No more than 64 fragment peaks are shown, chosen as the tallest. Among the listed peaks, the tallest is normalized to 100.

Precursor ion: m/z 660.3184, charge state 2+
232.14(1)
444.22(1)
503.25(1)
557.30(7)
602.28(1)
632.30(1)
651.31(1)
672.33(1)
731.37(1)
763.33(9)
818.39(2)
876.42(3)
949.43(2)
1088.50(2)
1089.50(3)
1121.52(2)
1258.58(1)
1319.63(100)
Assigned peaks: 232.14 (y2); 444.22 (y4); 557.30 (y5); 672.33 (y6); 949.43 (y8); 763.33 (b6); 876.42 (b7); 1088.50 (b9); 1319.63 (prec)
First choice: VRDNYDLPDGR (very strong, 99%)
PTMs: none
Calculated mass: 1318.6266 Da
Precursor error: -3.3 ppm
Matched intensity: 90%
Cleavages seen: 5 of 10
Organism: Caulobacter vibrioides

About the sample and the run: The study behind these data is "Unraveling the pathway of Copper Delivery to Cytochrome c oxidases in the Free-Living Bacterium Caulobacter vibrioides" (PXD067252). The sample was obtained from Caulobacter vibrioides NA1000. Recorded for this sample: strain: NA1000; material: whole cells. Proteolysis: trypsin. MS/MS acquired on timsTOF Pro.